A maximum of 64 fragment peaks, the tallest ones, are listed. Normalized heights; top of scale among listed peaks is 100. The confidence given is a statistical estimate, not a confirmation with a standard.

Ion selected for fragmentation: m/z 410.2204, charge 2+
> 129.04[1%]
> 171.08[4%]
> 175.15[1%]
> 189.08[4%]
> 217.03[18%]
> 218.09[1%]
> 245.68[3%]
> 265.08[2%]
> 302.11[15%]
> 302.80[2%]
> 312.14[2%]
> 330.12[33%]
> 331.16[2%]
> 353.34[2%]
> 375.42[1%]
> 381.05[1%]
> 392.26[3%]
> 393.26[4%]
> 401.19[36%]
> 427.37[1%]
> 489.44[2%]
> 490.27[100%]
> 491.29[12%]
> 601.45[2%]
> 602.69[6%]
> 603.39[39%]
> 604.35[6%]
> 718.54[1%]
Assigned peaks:
393.26,y3 +AFR
490.27,y4 +P
245.68,y4(2+)
603.39,y5 +L
217.03,b2 +TD
330.12,b3 +L
189.08,a2
302.11,a3
401.19,precursor-H2O(2+)
491.29,y4+i
604.35,y5+i
Best candidate: TDLPAFR (very strong, 99%)
Formula: C37H58N10O11; Calculated mass: 818.4287 Da; Precursor error: -2.9 ppm; Intensity explained: 89%; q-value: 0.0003; Taxon: Bacillus subtilis; Precursor neutral mass: 818.426 Da; Stretches of unproven order: T1-D2, A5-R7

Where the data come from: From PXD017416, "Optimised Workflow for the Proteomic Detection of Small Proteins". In terms of species, the sample is from Bacillus subtilis subsp. subtilis str. 168. Recorded for this sample: strain: 168 trp+; material: cells (intracellular proteins); extract: Arg-C digest; method: LTQ Orbitrap Elite, CID. Fragmentation: CID. Fragments were measured at unit resolution, so match them within 0.5 m/z.